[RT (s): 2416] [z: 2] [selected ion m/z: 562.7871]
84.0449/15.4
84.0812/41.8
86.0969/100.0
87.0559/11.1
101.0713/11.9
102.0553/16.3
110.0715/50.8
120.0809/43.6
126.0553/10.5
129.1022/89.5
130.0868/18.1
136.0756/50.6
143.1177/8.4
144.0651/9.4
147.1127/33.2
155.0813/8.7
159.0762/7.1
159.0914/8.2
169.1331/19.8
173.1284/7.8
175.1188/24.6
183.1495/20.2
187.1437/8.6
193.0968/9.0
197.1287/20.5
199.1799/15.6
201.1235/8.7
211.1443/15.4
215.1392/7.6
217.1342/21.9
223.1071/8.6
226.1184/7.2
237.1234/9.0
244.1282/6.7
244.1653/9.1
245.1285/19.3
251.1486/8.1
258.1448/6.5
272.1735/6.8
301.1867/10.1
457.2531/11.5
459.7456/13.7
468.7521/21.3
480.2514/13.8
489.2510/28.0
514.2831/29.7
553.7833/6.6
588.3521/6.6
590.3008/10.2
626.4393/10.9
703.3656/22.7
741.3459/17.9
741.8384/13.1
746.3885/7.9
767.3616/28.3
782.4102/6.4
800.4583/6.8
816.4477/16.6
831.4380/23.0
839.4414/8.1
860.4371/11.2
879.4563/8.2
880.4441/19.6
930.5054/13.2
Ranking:
- FPLTTEAAM[+15.9949]K [99%]
Modifications: oxidation on M9; Calculated monoisotopic mass: 1123.5583 Da; Error: +1.2 ppm; Matched intensity: 48%; Protein match: Large ribosomal subunit protein uL23 N-terminal domain-containing protein (100119686, A0A7M7M2D1); Location: 170-179; Protein's organism: Nasonia vitripennis
Fragment matches:
86.10 → immonium L/I
129.10 → y1-H2O
120.08 → immonium F
84.08 → immonium K-NH3
147.11 → y1
767.36 → y7
489.25 → y9++
703.37 → y7-CH4SO
217.13 → a2
880.44 → y8
245.13 → b2
130.09 → y1-NH3
816.45 → y8-CH4SO
102.06 → immonium E
84.04 → immonium E-H2O
480.25 → y9-H2O++
457.25 → y9-CH4SO++
301.19 → y3-CH4SO
553.78 → p-H2O++

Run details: Organism(s): Nasonia vitripennis. The protease here was trypsin. Recorded on Q Exactive HF.